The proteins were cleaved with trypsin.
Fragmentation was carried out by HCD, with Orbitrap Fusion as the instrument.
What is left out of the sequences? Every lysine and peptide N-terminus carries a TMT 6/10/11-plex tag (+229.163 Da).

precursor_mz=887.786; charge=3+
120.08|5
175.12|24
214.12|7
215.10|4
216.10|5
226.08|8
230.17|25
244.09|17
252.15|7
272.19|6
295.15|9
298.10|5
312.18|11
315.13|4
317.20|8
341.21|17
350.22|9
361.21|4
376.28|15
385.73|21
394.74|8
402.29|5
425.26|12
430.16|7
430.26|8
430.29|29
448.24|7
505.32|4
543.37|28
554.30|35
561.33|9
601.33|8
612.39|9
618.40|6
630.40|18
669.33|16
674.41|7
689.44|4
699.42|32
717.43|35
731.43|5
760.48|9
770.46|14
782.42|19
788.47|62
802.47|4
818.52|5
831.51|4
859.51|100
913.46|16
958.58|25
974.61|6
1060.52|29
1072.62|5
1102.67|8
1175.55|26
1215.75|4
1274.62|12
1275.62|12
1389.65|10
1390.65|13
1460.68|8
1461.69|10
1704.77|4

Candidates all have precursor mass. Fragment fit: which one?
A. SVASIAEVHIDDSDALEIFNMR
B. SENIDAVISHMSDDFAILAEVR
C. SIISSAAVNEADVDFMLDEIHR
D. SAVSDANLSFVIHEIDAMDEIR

C, i.e. SIISSAAVNEADVDFMLDEIHR. Tally of matched b and y ions: 2 for A, 2 for B, 21 for C and 2 for D.

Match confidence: 0.99
Labelled peaks: 120.08 F immonium, 175.12 y1, 214.12 int. VN, 215.10 int. DV, 216.10 int. NE-CO, 226.08 int. NE-H2O, 230.17 intact tag, 244.09 int. NE, 295.15 y2-NH3, 312.18 y2, 315.13 int. NEA, 317.20 b1, 402.29 a2, 425.26 y3, 430.16 int. NEAD, 430.29 b2, 543.37 b3, 554.30 y4, 612.39 b4-H2O, 630.40 b4, 669.33 y5, 689.44 a5, 699.42 b5-H2O, 717.43 b5, 760.48 a6, 770.46 b6-H2O, 782.42 y6, 788.47 b6, 831.51 a7, 859.51 b7, 913.46 y7, 958.58 b8, 1060.52 y8, 1072.62 b9, 1175.55 y9, 1274.62 y10, 1275.62 y10 iso1, 1389.65 y11, 1390.65 y11 iso1, 1460.68 y12, 1461.69 y12 iso1
Probable co-eluting peptide: MSLLGAGVTVLEK (2+), giving 376.28 y1, 448.24 b2, 505.32 y2, 561.33 b3, 618.40 y3, 674.41 b4, 731.43 b5, 802.47 b6, 818.52 y5, 974.61 y7, 1102.67 y9, 1215.75 y10